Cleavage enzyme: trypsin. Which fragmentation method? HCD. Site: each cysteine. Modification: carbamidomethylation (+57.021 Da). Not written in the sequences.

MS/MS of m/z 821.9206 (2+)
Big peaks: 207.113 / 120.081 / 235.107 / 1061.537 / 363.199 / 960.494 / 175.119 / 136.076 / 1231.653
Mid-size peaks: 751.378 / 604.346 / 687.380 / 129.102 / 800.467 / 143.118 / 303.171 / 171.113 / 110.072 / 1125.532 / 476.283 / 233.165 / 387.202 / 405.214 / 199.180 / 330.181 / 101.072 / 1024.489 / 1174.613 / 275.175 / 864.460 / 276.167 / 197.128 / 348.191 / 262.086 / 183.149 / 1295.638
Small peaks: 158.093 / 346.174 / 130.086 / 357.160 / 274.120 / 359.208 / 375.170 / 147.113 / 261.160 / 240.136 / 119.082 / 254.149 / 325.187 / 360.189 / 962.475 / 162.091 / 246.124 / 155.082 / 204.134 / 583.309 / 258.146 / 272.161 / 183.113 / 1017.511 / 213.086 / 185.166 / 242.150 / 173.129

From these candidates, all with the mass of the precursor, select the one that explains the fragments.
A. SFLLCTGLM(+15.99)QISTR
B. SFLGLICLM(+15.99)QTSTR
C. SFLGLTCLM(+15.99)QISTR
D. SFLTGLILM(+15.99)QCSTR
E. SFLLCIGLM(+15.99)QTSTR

C
The b and y ion matches total 10 for A, 8 for B, 13 for C, 7 for D and 6 for E.

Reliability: 0.99
Peak labels: 207.113 [a2]; 120.081 [immonium F]; 235.107 [b2]; 1061.537 [y9-CH4SO]; 363.199 [y3]; 960.494 [y8-CH4SO]; 175.119 [y1]; 1231.653 [y11-CH4SO]; 751.378 [y6]; 604.346 [y5]; 687.380 [y6-CH4SO]; 800.467 [y7-CH4SO]; 143.118 [internal-LG-CO]; 171.113 [internal-LG]; 1125.532 [y9]; 476.283 [y4]; 233.165 [internal-FL-CO]; 387.202 [b4-H2O]; 405.214 [b4]; 330.181 [b3-H2O]; 101.072 [immonium Q]; 1024.489 [y8]; 864.460 [y7]; 276.167 [y2]; 348.191 [b3]; 262.086 [internal-TC]; 1295.638 [y11]; 158.093 [y1-NH3]; 346.174 [y3-NH3]; 357.160 [internal-LTC-H2O]; 274.120 [internal-CL]; 375.170 [internal-LTC]; 261.160 [internal-FL]; 254.149 [internal-GLT-H2O]; 272.161 [internal-GLT]; 242.150 [internal-QI]